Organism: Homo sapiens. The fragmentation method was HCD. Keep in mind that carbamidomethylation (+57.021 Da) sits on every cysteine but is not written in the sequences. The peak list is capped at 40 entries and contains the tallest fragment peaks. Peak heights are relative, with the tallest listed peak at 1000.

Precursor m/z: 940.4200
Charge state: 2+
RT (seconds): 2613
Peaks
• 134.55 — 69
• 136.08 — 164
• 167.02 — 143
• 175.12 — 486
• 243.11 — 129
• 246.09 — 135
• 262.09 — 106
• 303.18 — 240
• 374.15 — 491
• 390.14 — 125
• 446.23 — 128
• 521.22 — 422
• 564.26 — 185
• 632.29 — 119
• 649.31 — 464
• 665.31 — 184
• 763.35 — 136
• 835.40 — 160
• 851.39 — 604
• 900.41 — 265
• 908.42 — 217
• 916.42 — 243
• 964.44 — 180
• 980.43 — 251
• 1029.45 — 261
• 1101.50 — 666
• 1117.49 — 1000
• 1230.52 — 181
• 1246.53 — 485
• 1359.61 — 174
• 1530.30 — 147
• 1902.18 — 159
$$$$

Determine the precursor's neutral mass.
1878.825 Da, which is the difference m/z − 1.00728 multiplied by 2.

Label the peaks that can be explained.
175.12: y1+ | 243.11: int(NQ) | 246.09: b2+ | 262.09: int(NM(+15.99)) | 303.18: y2+ | 374.15: b3+ | 390.14: int(NM(+15.99)Q) | 521.22: b4+ | 564.26: y4+ | 665.31: y5+ | 763.35: b6+ | 851.39: y6+ | 900.41: b7+ | 908.42: precursor-CH4SO++ | 980.43: y7+ | 1029.45: b8+ | 1117.49: y8+ | 1246.53: y9+ | 1359.61: y10+

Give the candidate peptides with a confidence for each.
MNQFLEHEWTNM(+15.99)QR
Confidence: high

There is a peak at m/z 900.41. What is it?
The ion b7+ accounts for m/z 900.41: the first 7 residues (MNQFLEH), charge 1+.